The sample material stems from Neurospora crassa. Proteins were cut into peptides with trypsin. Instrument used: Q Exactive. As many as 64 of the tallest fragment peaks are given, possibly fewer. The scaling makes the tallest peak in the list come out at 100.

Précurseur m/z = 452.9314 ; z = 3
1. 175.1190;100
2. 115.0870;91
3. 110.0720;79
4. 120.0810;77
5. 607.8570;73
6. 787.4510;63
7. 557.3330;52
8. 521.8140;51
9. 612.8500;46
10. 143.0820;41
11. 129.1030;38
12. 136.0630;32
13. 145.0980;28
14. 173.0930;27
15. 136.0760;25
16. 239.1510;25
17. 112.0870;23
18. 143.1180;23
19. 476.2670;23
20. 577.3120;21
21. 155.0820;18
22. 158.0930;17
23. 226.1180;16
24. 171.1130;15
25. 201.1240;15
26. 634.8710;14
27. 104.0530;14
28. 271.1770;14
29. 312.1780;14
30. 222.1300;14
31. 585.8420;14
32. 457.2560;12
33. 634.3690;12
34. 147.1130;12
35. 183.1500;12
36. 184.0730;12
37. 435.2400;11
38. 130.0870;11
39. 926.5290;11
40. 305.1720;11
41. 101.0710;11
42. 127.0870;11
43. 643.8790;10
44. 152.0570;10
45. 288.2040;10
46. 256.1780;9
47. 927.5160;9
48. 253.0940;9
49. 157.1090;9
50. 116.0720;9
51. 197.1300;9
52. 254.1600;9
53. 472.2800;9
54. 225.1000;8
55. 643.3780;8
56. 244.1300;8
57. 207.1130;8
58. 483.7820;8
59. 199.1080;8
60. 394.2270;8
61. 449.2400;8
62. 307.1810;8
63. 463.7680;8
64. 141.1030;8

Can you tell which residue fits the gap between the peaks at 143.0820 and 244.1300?
With a residue mass of 101.0477, threonine (T) matches the gap of 101.0480.

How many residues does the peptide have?
Its length is 13 residues.

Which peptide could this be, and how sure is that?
{"AATAVRPITGMLR": "firm, 99%"}

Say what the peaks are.
104.0530 Imm-M | 112.0870 Imm-R-NH3 | 115.0870 a2 | 143.0820 b2 | 143.1180 int(AV-CO) | 145.0980 int(AT-CO) | 155.0820 int(AT-H2O) | 157.1090 y1-H2O | 158.0930 y1-NH3 | 171.1130 int(AV) | 173.0930 int(AT) | 175.1190 y1 | 226.1180 b3-H2O | 244.1300 b3 | 254.1600 int(RP) | 256.1780 int(VR) | 271.1770 y2-NH3 | 288.2040 y2 | 394.2270 y7(2+) | 463.7680 y8-NH3(2+) | 472.2800 y8(2+) | 476.2670 y4 | 521.8140 y9(2+) | 557.3330 y10(2+) | 577.3120 y5 | 607.8570 y11(2+) | 634.3690 y12-H2O(2+) | 634.8710 y12-H2O(2+) 13C | 643.3780 y12(2+) | 643.8790 y12(2+) 13C | 787.4510 y7 | 926.5290 y8-NH3